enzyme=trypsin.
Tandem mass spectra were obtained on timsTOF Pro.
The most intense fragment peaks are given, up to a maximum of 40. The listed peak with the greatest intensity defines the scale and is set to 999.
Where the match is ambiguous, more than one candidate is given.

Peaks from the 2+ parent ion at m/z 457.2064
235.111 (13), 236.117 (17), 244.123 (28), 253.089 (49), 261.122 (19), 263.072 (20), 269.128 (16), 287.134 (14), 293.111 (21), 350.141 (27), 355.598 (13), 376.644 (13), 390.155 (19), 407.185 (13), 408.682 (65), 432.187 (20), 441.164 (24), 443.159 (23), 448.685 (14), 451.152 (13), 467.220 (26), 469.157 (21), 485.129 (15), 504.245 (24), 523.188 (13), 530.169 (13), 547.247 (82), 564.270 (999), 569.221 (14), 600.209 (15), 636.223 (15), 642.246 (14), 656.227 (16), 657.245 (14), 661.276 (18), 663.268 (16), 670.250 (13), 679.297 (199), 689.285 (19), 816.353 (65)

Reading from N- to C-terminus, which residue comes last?
Arginine (R)

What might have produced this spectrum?
PHDPYER
Estimated confidence: 98%
Could also be: n/a

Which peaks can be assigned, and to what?
253.089 (int HD) | 261.122 (int PY) | 287.134 (y2-NH3) | 293.111 (int YE) | 350.141 (b3) | 408.682 (y6++) | 467.220 (y3) | 547.247 (y4-NH3) | 564.270 (y4) | 679.297 (y5) | 816.353 (y6)

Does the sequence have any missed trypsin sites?
Zero missed sites.

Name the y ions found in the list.
y3, y4, y5 and y6.